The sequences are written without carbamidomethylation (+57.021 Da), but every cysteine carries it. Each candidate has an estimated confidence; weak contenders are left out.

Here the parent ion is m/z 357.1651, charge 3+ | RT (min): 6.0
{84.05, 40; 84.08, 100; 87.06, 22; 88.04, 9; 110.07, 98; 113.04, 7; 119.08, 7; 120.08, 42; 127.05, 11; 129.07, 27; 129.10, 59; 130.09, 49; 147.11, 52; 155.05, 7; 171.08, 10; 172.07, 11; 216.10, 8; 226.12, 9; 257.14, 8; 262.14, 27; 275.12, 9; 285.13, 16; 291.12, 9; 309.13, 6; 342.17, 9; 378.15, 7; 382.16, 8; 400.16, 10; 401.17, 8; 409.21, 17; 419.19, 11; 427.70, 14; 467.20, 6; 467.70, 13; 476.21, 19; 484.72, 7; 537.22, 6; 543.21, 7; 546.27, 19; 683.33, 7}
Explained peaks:
Imm-K-NH3	84.08
Imm-N	87.06
Imm-D	88.04
Imm-H	110.07
Imm-F	120.08
y1-H2O	129.10
y1-NH3	130.09
y1	147.11
internal NG	172.07
b2	216.10
internal HF-CO	257.14
y2	262.14
internal HH	275.12
internal HF	285.13
internal GNH	309.13
y5²⁺	342.17
internal HFD	400.16
y3	409.21
y7-NH3²⁺	419.19
y7²⁺	427.70
y8-NH3²⁺	476.21
y8²⁺	484.72
internal HHFD	537.22
y4	546.27
y5	683.33
Proposed sequence: TNGNHHFDK
How sure: 0.99
Molecular formula: C45H64N16O15
Calculated mass: 1068.4737 Da
Precursor mass error: -0.2 ppm
Neutral mass: 1068.473 Da
Order not fixed by the main ion series: G3-N4

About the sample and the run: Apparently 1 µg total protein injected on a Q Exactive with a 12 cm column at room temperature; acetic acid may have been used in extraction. Cleavage enzyme: trypsin. Peptide fragmentation: HCD.